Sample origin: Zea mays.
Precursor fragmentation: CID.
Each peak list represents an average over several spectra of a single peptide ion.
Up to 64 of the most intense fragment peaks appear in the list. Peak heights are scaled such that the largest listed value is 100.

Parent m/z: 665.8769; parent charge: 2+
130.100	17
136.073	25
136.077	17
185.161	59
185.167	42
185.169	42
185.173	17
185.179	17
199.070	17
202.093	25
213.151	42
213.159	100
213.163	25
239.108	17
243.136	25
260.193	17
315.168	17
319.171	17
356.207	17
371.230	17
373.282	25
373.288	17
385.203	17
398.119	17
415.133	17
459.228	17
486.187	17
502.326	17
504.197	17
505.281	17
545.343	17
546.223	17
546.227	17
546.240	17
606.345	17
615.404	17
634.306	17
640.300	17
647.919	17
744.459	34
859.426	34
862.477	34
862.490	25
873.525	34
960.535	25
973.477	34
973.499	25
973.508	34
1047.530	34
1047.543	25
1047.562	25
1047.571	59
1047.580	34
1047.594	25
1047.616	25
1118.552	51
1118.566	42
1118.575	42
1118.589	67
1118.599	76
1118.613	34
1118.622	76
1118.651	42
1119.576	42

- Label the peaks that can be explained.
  {"a2": 185.167, "b2": 213.159, "y2": 260.193, "b4": 371.230, "y3": 373.282, "y4": 502.326, "y5": 615.404, "y6": 744.459, "y7": 873.525, "y8": 960.535, "y9": 1047.562, "y10": 1118.589}

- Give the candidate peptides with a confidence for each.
  LVASSEEIELLK (confidence 99%)

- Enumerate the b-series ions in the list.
  b2 and b4.

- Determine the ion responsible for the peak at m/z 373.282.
  It is y3 at m/z 373.282: the last 3 residues (LLK), charge 1+.

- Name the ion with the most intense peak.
  The peak at m/z 213.159 comes from b2, that is, the first 2 residues (LV), charge 1+.